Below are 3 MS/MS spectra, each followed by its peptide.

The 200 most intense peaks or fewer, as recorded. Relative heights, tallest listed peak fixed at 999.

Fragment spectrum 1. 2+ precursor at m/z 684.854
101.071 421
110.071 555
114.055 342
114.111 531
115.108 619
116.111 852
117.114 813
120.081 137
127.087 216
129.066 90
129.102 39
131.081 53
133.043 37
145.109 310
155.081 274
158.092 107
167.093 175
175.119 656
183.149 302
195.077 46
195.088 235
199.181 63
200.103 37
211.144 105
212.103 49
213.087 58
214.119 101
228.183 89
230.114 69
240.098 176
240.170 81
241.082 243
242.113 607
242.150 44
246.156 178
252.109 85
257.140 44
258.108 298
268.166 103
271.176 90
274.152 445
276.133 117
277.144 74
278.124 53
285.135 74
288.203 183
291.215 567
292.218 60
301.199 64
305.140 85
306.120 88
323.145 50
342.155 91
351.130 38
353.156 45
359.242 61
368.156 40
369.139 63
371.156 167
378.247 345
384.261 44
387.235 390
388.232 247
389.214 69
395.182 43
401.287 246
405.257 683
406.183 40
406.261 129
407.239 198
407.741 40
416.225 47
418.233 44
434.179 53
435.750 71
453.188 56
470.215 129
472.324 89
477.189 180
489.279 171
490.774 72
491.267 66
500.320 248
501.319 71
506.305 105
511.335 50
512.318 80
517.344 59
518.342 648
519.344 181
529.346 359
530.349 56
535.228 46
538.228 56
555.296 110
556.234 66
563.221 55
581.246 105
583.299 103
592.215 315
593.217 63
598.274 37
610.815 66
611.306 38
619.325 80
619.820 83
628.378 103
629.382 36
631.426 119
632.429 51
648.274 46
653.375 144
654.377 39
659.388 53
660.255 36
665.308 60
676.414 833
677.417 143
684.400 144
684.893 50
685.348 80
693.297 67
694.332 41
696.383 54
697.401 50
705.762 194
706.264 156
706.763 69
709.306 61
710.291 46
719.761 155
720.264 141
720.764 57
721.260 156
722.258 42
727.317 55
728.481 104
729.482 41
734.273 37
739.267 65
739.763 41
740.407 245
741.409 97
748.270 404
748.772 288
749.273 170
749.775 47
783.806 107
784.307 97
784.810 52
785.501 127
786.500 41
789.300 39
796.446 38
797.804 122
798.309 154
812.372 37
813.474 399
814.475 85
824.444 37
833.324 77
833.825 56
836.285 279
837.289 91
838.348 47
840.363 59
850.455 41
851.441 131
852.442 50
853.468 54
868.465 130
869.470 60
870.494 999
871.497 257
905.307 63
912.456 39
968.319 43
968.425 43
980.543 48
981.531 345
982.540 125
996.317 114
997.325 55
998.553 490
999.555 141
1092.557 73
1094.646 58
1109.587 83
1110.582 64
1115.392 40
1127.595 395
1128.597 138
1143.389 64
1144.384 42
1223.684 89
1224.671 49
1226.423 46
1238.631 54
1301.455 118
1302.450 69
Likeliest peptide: (ac)-AQEQGHFQLLR [very strong, 99%]
Source protein: Cation channel sperm-associated protein 2 (Catsper2, A2ARP9)
Location: 2-12
Residues whose order the peaks leave open: A1-Q2
Peak identities:
- 101.071: immonium Q
- 110.071: immonium H
- 114.111: tag reporter
- 115.108: tag reporter
- 116.111: tag reporter
- 117.114: tag reporter
- 120.081: immonium F
- 158.092: y(1)-NH3
- 175.119: y(1)
- 214.119: a(2)
- 242.113: b(2)
- 271.176: y(2)-NH3
- 288.203: y(2)
- 323.145: int QGH
- 342.155: int GHF
- 371.156: b(3)
- 384.261: y(3)-NH3
- 401.287: y(3)
- 407.239: y(6)²⁺
- 407.741: y(6)²⁺+i
- 435.750: y(7)²⁺
- 470.215: int QGHF
- 491.267: y(8)-NH3²⁺
- 511.335: y(4)-H2O
- 512.318: y(4)-NH3
- 529.346: y(4)
- 530.349: y(4)+i
- 538.228: b(5)-H2O
- 555.296: y(9)-H2O²⁺
- 556.234: b(5)
- 619.325: y(10)-H2O²⁺
- 619.820: y(10)-NH3²⁺
- 659.388: y(5)-NH3
- 676.414: y(5)
- 677.417: y(5)+i
- 693.297: b(6)
- 796.446: y(6)-NH3
- 812.372: a(7)
- 813.474: y(6)
- 814.475: y(6)+i
- 840.363: b(7)
- 853.468: y(7)-NH3
- 870.494: y(7)
- 871.497: y(7)+i
- 968.425: b(8)
- 981.531: y(8)-NH3
- 982.540: y(8)-NH3+i
- 998.553: y(8)
- 999.555: y(8)+i
- 1109.587: y(9)-H2O
- 1110.582: y(9)-H2O+i
- 1127.595: y(9)
- 1128.597: y(9)+i
- 1238.631: y(10)-NH3

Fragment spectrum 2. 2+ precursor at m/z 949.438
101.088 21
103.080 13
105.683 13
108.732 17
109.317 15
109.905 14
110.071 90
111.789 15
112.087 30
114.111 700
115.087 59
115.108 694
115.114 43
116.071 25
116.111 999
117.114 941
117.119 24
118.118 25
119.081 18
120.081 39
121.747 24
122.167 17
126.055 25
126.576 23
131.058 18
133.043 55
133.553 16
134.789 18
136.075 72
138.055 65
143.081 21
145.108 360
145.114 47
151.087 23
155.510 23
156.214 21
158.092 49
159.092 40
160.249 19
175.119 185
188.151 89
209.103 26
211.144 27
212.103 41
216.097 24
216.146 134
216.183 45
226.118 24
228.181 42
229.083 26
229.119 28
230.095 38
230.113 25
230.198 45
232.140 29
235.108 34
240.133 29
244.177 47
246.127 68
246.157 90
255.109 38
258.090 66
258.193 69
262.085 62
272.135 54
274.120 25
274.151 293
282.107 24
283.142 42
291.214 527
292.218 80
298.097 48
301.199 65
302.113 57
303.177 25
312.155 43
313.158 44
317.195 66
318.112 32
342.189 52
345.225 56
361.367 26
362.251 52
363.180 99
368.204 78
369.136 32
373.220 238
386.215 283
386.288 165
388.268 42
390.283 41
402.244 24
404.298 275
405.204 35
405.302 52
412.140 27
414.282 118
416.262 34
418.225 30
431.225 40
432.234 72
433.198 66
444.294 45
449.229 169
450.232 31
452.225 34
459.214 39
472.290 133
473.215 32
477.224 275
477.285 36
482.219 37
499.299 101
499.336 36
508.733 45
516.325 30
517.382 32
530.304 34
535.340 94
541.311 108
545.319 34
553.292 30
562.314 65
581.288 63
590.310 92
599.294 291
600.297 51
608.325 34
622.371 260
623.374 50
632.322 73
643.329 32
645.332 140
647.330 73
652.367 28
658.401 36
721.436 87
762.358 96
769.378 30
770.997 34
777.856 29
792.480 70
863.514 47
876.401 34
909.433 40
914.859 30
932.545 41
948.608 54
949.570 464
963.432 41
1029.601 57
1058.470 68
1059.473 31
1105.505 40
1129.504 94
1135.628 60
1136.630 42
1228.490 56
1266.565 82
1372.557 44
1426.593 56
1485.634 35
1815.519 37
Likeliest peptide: (itraq4)-EVVC(cam)HASAWDFYNR [very strong, 99%]
Source protein: Angiotensin-converting enzyme (Ace, P09470)
Location: 361-374
Residues whose order the peaks leave open: S7-D10, Y12-N13
Peak identities:
- 110.071: immonium H
- 112.087: immonium R-NH3
- 114.111: tag reporter
- 115.108: tag reporter
- 115.114: tag reporter
- 116.111: tag reporter
- 117.114: tag reporter
- 117.119: tag reporter
- 118.118: tag reporter+i
- 120.081: immonium F
- 133.043: immonium C(cam)
- 136.075: immonium Y
- 145.108: tag ion
- 158.092: y(1)-NH3
- 159.092: immonium W
- 175.119: y(1)
- 212.103: int ASA-H2O
- 230.113: int ASA
- 246.157: a(1)
- 272.135: y(2)-NH3
- 274.151: b(1)
- 345.225: a(2)
- 369.136: int C(cam)HA
- 373.220: b(2)
- 444.294: a(3)
- 452.225: y(3)
- 472.290: b(3)
- 599.294: y(4)
- 600.297: y(4)+i
- 632.322: b(4)
- 769.378: b(5)
- 909.433: b(7)-H2O
- 1058.470: y(8)
- 1059.473: y(8)+i
- 1129.504: y(9)
- 1266.565: y(10)
- 1426.593: y(11)

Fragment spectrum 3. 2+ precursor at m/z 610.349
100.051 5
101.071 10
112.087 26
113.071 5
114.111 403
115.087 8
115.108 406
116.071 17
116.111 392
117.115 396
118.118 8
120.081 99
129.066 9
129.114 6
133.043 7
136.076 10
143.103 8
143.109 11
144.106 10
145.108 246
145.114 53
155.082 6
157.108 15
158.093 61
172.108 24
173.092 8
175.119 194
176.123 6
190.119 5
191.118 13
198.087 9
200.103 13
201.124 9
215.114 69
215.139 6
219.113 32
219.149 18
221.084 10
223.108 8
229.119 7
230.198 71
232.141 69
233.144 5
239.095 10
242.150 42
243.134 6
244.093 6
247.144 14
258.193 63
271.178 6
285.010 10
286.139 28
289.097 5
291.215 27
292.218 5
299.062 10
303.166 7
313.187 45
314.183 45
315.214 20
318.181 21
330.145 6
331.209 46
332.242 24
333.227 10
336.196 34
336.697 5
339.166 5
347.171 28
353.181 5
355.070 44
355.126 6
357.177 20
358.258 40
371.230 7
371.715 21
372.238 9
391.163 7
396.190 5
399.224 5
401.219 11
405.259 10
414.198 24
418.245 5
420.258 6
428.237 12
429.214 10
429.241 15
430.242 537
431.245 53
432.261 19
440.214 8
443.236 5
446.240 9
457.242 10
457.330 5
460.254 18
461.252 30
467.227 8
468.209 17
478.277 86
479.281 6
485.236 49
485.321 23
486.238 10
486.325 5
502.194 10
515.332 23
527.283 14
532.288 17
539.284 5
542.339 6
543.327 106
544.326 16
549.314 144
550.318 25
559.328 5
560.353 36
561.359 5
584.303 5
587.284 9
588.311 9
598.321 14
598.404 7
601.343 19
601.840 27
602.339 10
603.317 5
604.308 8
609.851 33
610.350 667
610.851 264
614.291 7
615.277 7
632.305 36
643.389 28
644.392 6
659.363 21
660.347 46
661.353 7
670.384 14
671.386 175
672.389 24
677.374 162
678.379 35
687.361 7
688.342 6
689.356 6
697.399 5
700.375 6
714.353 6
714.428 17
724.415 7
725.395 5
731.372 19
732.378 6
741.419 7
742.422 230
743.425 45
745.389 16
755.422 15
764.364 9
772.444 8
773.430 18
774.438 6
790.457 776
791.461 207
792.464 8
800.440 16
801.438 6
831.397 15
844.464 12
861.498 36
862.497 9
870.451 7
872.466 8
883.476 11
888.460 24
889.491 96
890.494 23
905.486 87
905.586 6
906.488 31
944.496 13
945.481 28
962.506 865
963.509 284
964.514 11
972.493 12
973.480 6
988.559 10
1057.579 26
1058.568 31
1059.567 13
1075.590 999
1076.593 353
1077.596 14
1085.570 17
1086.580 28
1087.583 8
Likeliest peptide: (itraq4)-IGDLQAFVGR [very strong, 99%]
Source protein: Amino acid transporter heavy chain SLC3A2 (Slc3a2, P10852)
Location: 120-129
Residues whose order the peaks leave open: none
Peak identities:
- 101.071: immonium Q
- 112.087: immonium R-NH3
- 114.111: tag reporter
- 115.108: tag reporter
- 116.111: tag reporter
- 117.115: tag reporter
- 118.118: tag reporter+i
- 120.081: immonium F
- 129.114: immonium R
- 145.108: tag ion
- 157.108: y(1)-H2O
- 158.093: y(1)-NH3
- 172.108: int QA-CO
- 175.119: y(1)
- 176.123: y(1)+i
- 191.118: int AF-CO
- 200.103: int QA
- 201.124: int DL-CO
- 215.114: y(2)-NH3
- 219.113: int AF
- 219.149: int FV-CO
- 229.119: int DL
- 230.198: a(1)
- 232.141: y(2)
- 233.144: y(2)+i
- 242.150: int LQ
- 247.144: int FV
- 258.193: b(1)
- 286.139: int GDL
- 313.187: int LQA
- 314.183: y(3)-NH3
- 315.214: b(2)
- 318.181: int AFV
- 331.209: y(3)
- 347.171: int QAF
- 357.177: int DLQ
- 414.198: int GDLQ
- 430.242: b(3)
- 431.245: b(3)+i
- 446.240: int QAFV
- 460.254: int LQAF
- 461.252: y(4)-NH3
- 478.277: y(4)
- 479.281: y(4)+i
- 515.332: a(4)
- 532.288: y(5)-NH3
- 543.327: b(4)
- 544.326: b(4)+i
- 549.314: y(5)
- 550.318: y(5)+i
- 601.343: precursor-H2O²⁺
- 601.840: precursor-NH3²⁺
- 602.339: precursor-NH3²⁺+i
- 610.350: precursor²⁺
- 610.851: precursor²⁺+i
- 643.389: a(5)
- 644.392: a(5)+i
- 660.347: y(6)-NH3
- 661.353: y(6)-NH3+i
- 671.386: b(5)
- 672.389: b(5)+i
- 677.374: y(6)
- 678.379: y(6)+i
- 714.428: a(6)
- 724.415: b(6)-H2O
- 725.395: b(6)-NH3
- 742.422: b(6)
- 743.425: b(6)+i
- 773.430: y(7)-NH3
- 774.438: y(7)-NH3+i
- 790.457: y(7)
- 791.461: y(7)+i
- 792.464: y(7)+2i
- 861.498: a(7)
- 862.497: a(7)+i
- 872.466: b(7)-NH3
- 888.460: y(8)-NH3
- 889.491: b(7)
- 890.494: b(7)+i
- 905.486: y(8)
- 906.488: y(8)+i
- 944.496: y(9)-H2O
- 945.481: y(9)-NH3
- 962.506: y(9)
- 963.509: y(9)+i
- 964.514: y(9)+2i
- 988.559: b(8)

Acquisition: In terms of species, the sample is from Mus musculus. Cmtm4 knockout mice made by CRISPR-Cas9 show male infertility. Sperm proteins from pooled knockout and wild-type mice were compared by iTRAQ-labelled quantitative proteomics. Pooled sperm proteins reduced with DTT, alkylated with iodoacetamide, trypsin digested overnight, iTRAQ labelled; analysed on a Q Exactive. Experimental condition: material: sperm; itraq mix: Cmtm4 knockout and wild type. The peptides result from digestion with trypsin. Acquired on Q Exactive.